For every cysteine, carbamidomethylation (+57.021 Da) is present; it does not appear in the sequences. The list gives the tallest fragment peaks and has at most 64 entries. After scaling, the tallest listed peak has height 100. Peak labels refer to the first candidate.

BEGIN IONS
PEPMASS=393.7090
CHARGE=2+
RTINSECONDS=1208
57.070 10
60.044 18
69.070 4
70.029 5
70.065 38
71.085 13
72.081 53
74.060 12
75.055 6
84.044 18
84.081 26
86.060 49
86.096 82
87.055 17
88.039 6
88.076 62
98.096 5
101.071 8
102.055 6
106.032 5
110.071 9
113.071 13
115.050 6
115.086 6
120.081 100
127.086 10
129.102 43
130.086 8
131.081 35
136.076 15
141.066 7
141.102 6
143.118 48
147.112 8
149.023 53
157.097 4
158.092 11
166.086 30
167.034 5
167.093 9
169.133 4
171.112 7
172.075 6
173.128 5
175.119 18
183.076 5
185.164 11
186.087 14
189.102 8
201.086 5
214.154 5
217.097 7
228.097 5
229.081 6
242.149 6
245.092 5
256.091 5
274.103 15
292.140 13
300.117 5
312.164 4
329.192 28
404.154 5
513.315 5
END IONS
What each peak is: nothing assigned
Putative peptide: unidentified
Observed mass: 785.403 Da

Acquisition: Runs compare knockout and wild-type samples across two acquisition batches. The later batch pairs liver and lung samples from individual knockout and wild-type animals; the earlier batch splits samples into H and L groups. Experimental condition: genotype: wild type. Protein cleavage by trypsin. Frag. method: HCD.